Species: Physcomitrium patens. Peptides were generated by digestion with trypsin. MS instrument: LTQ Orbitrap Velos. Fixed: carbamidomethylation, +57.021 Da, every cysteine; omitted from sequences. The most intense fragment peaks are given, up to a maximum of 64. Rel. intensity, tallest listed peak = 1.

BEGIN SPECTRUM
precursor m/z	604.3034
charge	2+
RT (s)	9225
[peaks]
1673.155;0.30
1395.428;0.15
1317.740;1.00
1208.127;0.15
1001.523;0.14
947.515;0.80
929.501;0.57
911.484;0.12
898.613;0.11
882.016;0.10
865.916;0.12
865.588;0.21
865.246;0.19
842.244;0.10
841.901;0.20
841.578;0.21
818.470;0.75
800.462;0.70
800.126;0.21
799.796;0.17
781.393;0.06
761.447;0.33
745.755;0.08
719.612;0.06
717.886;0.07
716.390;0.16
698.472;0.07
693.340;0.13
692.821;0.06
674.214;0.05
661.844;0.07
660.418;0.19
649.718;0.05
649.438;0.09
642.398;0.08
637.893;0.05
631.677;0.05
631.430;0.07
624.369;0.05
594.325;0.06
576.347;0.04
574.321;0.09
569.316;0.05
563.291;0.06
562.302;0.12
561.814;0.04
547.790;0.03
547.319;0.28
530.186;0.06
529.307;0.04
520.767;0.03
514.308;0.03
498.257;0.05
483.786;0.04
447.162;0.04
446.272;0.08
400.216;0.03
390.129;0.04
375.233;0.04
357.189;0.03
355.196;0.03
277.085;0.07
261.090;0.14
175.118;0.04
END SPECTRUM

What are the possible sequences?
[Acetyl]-AM[Oxidation]EGTLTATVR
Assignment confidence: near certain

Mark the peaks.
y1 at 175.118, b2 at 261.090, internal M[Oxidation]E at 277.085, y3 at 375.233, b3 at 390.129, y4 at 446.272, y5-H2O at 529.307, b5-H2O at 530.186, y5 at 547.319, y6-H2O at 642.398, y7 at 761.447, y8-H2O at 800.462, y8 at 818.470, y9-H2O at 929.501, y9 at 947.515

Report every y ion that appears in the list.
y1, y3, y4, y5, y7, y8 and y9.

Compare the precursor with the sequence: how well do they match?
Theoretical m/z = 604.3030, thus error = +0.7 ppm.